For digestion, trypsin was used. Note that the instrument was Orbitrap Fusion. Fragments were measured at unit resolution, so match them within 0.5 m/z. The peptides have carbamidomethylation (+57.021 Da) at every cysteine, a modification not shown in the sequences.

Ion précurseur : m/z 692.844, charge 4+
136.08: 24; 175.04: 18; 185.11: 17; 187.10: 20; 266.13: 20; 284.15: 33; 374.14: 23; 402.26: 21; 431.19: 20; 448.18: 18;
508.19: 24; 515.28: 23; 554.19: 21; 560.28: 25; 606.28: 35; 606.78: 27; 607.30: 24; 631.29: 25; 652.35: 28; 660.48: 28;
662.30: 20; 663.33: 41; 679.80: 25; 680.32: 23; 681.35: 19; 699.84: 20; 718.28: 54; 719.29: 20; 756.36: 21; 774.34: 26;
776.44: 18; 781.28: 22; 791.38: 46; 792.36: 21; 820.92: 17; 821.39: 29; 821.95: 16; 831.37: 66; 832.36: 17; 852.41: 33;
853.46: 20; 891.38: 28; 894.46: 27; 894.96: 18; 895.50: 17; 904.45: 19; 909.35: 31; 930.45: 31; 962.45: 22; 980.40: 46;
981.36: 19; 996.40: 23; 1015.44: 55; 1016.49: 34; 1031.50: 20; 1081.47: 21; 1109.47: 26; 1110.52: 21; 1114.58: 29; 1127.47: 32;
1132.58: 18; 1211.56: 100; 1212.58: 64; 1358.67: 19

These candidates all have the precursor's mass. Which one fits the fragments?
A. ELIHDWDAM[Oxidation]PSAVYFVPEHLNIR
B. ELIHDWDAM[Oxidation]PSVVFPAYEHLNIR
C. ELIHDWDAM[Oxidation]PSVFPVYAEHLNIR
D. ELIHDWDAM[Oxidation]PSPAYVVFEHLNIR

Answer: C
Totals of matched b and y ions: 12 for A, 16 for B, 20 for C and 14 for D.

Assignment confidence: almost certain, 99%
Annotation:
| m/z | ion |
|---|---|
| 136.08 | imm. Y |
| 175.04 | y1 |
| 402.26 | y3 |
| 508.19 | y8^2 |
| 515.28 | y4 |
| 606.28 | y10^2 |
| 652.35 | y5 |
| 679.80 | y11^2 |
| 781.28 | y6 |
| 821.39 | y14^2 |
| 852.41 | y7 |
| 853.46 | y7 iso1 |
| 891.38 | b7-H2O |
| 894.96 | y15^2 |
| 909.35 | b7 |
| 930.45 | y16^2 |
| 962.45 | b8-H2O |
| 980.40 | b8 |
| 981.36 | b8 iso1 |
| 1015.44 | y8 |
| 1016.49 | y8 iso1 |
| 1081.47 | y18^2 |
| 1109.47 | b9-H2O |
| 1110.52 | b9-H2O iso1 |
| 1114.58 | y9 |
| 1127.47 | b9 or b19^2 |
| 1211.56 | y10 |
| 1212.58 | y10 iso1 |
| 1358.67 | y11 |